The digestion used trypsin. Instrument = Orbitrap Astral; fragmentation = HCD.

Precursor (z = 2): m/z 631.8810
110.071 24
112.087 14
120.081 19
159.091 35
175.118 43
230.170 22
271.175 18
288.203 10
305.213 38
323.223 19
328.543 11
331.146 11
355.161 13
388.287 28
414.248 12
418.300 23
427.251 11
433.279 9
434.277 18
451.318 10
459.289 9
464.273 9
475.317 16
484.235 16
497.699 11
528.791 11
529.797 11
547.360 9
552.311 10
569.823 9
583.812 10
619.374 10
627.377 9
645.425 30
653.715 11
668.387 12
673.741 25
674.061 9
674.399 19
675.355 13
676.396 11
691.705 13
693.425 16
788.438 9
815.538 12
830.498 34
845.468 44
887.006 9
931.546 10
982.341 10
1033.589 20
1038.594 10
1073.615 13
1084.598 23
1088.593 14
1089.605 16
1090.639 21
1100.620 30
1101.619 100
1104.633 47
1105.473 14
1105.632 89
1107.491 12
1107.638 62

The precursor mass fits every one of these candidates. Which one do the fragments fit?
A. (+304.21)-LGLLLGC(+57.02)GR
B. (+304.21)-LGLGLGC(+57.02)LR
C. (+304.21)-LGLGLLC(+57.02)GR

Answer: B ((+304.21)-LGLGLGC(+57.02)LR).

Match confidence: 0.99
Peak annotations: 112.087: imm(R-NH3), 175.118: y1, 271.175: y2-NH3, 288.203: y2, 305.213: tag ion, 418.300: b1, 475.317: b2, 645.425: b4, 675.355: y6, 788.438: y7, 815.538: b6, 845.468: y8